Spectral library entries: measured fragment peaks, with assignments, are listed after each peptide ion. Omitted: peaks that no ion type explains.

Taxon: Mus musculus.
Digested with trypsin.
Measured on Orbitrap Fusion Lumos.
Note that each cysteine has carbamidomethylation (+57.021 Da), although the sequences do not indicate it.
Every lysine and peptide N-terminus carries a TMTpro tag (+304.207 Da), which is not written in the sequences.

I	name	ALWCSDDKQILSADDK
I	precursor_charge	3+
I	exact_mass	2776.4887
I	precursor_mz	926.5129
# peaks
305.21, 63% = intact tag
348.26, 31% = a1+
376.25, 100% = b1+
451.32, 69% = y1+
461.34, 16% = a2+
489.34, 53% = b2+
566.35, 35% = y2+
647.42, 12% = a3+
675.42, 18% = b3+
752.40, 23% = y4+
792.92, 13% = b8++
835.44, 17% = b4+
839.44, 53% = y5+
856.95, 14% = b9++
857.46, 23% = b9++ M+1
952.54, 31% = y6+
1037.51, 13% = b6+
1152.55, 22% = b7+
//
Conf.: 0.90

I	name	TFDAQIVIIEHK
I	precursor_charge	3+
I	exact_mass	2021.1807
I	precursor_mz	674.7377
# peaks
101.07, 10% = imm Q
102.06, 1% = imm E
110.07, 23% = imm H
120.08, 5% = imm F
185.17, 3% = internal-IV-CO
187.07, 1% = internal-DA
200.10, 6% = internal-AQ
213.16, 5% = internal-IV
214.16, 1% = internal-QI-CO
242.15, 1% = internal-QI
249.10, 2% = internal-EH-H2O
263.10, 2% = internal-FD
267.11, 3% = internal-EH
294.69, 18% = y2++
305.22, 9% = intact tag
315.13, 1% = internal-DAQ
326.24, 1% = internal-IVI
350.21, 6% = y3-H2O++
359.22, 4% = y3++
380.20, 1% = internal-IEH
406.26, 10% = b1+
415.76, 2% = y4++
451.32, 37% = y1+
472.30, 2% = y5++
553.33, 9% = b2+
570.37, 2% = y2-H2O+
588.38, 32% = y2+
668.36, 62% = b3+
699.41, 8% = y3-H2O+
711.41, 3% = a4+
717.42, 18% = y3+
739.40, 35% = b4+
830.51, 16% = y4+
839.46, 10% = a5+
849.45, 1% = b5-H2O+
867.46, 100% = b5+
943.59, 10% = y5+
952.54, 3% = a6+
963.51, 2% = b6-NH3+
980.54, 25% = b6+
1042.67, 5% = y6+
1062.59, 1% = b7-NH3+
1079.61, 14% = b7+
1155.74, 1% = y7+
1192.70, 4% = b8+
//
Conf.: 0.99

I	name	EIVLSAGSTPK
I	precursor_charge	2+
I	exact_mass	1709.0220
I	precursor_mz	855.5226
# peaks
305.22, 25% = intact tag
434.26, 74% = b1+
451.32, 32% = y1+
547.34, 55% = b2+
548.38, 100% = y2+
646.41, 51% = b3+
759.50, 35% = b4+
846.52, 20% = b5+
//
Conf.: 0.99